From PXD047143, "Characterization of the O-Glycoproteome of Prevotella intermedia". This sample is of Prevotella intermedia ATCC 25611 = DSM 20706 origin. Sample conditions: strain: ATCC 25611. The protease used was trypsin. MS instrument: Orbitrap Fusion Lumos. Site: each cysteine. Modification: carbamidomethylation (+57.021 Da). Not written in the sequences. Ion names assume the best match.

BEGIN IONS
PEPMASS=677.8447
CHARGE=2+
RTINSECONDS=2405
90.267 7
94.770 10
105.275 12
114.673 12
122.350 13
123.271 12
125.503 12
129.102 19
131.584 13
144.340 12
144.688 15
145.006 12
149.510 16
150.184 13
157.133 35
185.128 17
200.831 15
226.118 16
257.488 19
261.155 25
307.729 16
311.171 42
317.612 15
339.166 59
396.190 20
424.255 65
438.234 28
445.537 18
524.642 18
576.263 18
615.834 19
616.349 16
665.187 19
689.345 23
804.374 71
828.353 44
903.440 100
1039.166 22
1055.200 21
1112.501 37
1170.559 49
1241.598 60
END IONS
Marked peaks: y2 (261.16) | y5 (576.26) | y6 (689.35) | y7 (804.37) | y8 (903.44) | y11 (1170.56) | y12 (1241.60) | b2 (185.13) | b4 (339.17) | y1-H2O (129.10) | a2 (157.13) | a4 (311.17)
Leading candidate: IAD[Dehydrated]GLVDLDEANK
Estimated probability: 0.90
Monoisotopic mass: 1353.6776 Da
Error: -2.0 ppm
Intensity explained: 48%
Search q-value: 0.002
Precursor neutral mass: 1353.675 Da